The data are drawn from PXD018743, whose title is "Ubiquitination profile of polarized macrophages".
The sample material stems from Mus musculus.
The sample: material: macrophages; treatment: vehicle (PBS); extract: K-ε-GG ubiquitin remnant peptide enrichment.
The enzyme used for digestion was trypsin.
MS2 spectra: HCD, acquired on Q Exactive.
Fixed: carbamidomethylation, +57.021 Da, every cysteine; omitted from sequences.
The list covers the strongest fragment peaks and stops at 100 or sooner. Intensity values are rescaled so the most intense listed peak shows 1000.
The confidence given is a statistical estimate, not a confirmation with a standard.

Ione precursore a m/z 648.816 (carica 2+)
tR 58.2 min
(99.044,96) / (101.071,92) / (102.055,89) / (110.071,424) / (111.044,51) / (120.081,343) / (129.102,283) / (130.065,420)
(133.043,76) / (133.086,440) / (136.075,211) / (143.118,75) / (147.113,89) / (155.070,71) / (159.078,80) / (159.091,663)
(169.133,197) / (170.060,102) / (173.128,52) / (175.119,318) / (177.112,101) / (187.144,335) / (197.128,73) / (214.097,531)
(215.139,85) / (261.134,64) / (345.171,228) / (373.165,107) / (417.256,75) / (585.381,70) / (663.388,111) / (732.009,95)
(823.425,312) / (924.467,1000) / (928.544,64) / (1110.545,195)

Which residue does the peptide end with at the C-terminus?
That is arginine (R).

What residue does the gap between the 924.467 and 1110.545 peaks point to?
A residue mass of 186.079, that of tryptophan (W), matches the observed gap of 186.078.

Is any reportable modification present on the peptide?
The answer is yes: a diglycine remnant of ubiquitin on K7.

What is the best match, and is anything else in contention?
WWTCFVK[GG]R (99%)

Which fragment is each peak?
imm. F 120.081; imm. C(cam) 133.043; imm. W 159.091; y1 175.119; a2 345.171; b2 373.165; y2 417.256; y4 663.388; y5 823.425; y6 924.467; y7 1110.545

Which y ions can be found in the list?
y1, y2, y4, y5, y6 and y7.

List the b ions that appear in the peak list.
b2.

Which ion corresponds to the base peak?
That's y6 at m/z 924.467, in other words the last 6 residues (TCFVKR), charge 1+.